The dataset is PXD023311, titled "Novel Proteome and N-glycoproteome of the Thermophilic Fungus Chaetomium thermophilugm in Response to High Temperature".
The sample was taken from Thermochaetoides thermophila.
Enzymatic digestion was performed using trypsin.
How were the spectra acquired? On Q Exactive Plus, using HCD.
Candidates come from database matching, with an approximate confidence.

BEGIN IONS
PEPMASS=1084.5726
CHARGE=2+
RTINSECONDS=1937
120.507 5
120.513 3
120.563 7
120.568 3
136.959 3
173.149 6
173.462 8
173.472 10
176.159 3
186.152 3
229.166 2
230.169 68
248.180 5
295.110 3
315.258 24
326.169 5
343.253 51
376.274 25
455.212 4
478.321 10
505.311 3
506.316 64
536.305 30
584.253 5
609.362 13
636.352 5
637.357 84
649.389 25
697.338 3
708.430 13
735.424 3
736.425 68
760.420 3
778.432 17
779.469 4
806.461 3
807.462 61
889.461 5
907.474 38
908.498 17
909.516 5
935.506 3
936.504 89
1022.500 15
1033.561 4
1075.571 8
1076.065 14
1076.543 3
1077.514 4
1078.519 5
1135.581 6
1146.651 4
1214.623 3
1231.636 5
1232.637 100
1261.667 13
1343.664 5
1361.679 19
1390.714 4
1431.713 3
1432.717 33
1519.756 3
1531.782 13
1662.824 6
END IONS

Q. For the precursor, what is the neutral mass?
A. 2167.131 Da = 2 × (m/z − 1.00728).

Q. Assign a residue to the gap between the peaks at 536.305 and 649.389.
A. With a residue mass of 113.084, leucine or isoleucine (L/I) matches the gap of 113.084.

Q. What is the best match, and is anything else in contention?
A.
* [TMT6plex]-LYMVAEPLDEELC[Carbamidomethyl]K[TMT6plex] | near certain

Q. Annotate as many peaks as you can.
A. 376.274 -> y1+ | 536.305 -> y2+ | 649.389 -> y3+ | 778.432 -> y4+ | 907.474 -> y5+ | 1022.500 -> y6+ | 1135.581 -> y7+ | 1232.637 -> y8+ | 1361.679 -> y9+ | 1432.717 -> y10+ | 1531.782 -> y11+ | 1662.824 -> y12+ | 343.253 -> b1+ | 506.316 -> b2+ | 637.357 -> b3+ | 736.425 -> b4+ | 807.462 -> b5+ | 936.504 -> b6+ | 1033.561 -> b7+ | 1261.667 -> b9+ | 1390.714 -> b10+ | 1519.756 -> b11+ | 760.420 -> y4-H2O+ | 889.461 -> y5-H2O+ | 1214.623 -> y8-H2O+ | 1343.664 -> y9-H2O+ | 315.258 -> a1+ | 478.321 -> a2+ | 609.362 -> a3+ | 708.430 -> a4+ | 779.469 -> a5+ | 1075.571 -> precursor-H2O++ | 1076.065 -> precursor-NH3++ | 295.110 -> internal YM | 326.169 -> internal PLD | 455.212 -> internal EPLD | 584.253 -> internal PLDEE | 697.338 -> internal PLDEEL | 230.169 -> tag ion

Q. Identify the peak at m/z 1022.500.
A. The peak at m/z 1022.500 comes from y6+, that is, the last 6 residues (DEELCK), charge 1+.

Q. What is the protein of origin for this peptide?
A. Elongation factor 2 (CTHT_0033570, G0S5T7, Chaetomium thermophilum), residues 588 to 601.

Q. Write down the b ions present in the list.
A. b1, b2, b3, b4, b5, b6, b7, b9, b10 and b11.